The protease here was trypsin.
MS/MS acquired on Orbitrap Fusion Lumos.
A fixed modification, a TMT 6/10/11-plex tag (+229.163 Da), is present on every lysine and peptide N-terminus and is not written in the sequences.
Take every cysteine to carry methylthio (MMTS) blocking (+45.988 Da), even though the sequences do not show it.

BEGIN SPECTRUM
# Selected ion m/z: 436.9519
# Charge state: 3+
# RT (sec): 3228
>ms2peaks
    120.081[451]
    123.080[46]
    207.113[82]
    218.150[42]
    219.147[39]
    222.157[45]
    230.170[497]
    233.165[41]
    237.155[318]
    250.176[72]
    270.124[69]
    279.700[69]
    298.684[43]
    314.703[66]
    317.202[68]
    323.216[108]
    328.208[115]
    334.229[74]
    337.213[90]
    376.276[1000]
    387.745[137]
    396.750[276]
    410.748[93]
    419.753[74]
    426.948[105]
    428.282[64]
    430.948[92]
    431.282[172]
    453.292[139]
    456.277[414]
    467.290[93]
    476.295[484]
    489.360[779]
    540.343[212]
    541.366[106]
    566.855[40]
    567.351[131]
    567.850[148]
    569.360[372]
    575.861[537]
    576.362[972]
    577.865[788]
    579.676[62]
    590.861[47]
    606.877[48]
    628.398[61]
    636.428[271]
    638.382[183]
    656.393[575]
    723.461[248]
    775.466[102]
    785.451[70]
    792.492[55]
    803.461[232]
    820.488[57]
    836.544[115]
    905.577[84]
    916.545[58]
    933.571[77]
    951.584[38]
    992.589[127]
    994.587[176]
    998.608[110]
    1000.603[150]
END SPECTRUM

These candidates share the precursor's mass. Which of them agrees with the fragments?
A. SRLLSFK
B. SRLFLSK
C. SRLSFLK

Option C, SRLSFLK. Series b and y, matched ions: 7 for A, 7 for B and 12 for C.

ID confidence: 99%
Annotated peaks: F immonium (120.08), tag ion (230.17), b2++ (237.16), b1 (317.20), b4-H2O++ (328.21), b4++ (337.21), y1 (376.28), b5++ (410.75), parent-H2O+++ (430.95), b2-NH3 (456.28), b6++ (467.29), y2 (489.36), b3-NH3 (569.36), y3 (636.43), b4-NH3 (656.39), y4 (723.46), a5 (792.49), b5-NH3 (803.46), b5 (820.49), y5 (836.54), a6 (905.58), b6-NH3 (916.55), b6 (933.57)